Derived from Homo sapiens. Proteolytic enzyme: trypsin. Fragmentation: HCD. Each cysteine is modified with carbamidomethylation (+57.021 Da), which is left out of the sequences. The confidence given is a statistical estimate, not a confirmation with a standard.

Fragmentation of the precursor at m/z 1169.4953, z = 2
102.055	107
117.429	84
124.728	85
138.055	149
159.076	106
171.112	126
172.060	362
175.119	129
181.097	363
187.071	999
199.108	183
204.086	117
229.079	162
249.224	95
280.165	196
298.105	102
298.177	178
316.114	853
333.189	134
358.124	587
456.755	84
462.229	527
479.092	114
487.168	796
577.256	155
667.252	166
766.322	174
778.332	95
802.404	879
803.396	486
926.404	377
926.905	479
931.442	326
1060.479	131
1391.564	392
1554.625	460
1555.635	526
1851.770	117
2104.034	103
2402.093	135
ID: [Acetyl]-EGEEPTVYSDEEEPKDESAR (prob. 0.99)
Modified residues: acetylation on the N-terminus
Elemental formula: C96H144N24O44
Explained intensity: 82%
Protein's organism: Homo sapiens
Measured neutral mass: 2336.976 Da
Ion assignments:
102.055	107 [imm. E]
117.429	84 [unknown]
124.728	85 [unknown]
138.055	149 [unknown]
159.076	106 [int(SA)]
171.112	126 [int(PT-CO)]
172.060	362 [b1+]
175.119	129 [y1+]
181.097	363 [int(PT-H2O)]
187.071	999 [int(GE)]
199.108	183 [int(PT)]
204.086	117 [unknown]
229.079	162 [b2+]
249.224	95 [unknown]
280.165	196 [int(PTV-H2O)]
298.105	102 [int(GEE-H2O)]
298.177	178 [int(PTV)]
316.114	853 [int(GEE)]
333.189	134 [y3+]
358.124	587 [b3+]
456.755	84 [unknown]
462.229	527 [y4+]
479.092	114 [unknown]
487.168	796 [b4+]
577.256	155 [y5+]
667.252	166 [b6-H2O+]
766.322	174 [b7-H2O+]
778.332	95 [unknown]
802.404	879 [y7+]
803.396	486 [unknown]
926.404	377 [y16++]
926.905	479 [y16++ 13C]
931.442	326 [y8+]
1060.479	131 [y9+]
1391.564	392 [unknown]
1554.625	460 [y13+]
1555.635	526 [y13+ 13C]
1851.770	117 [unknown]
2104.034	103 [unknown]
2402.093	135 [unknown]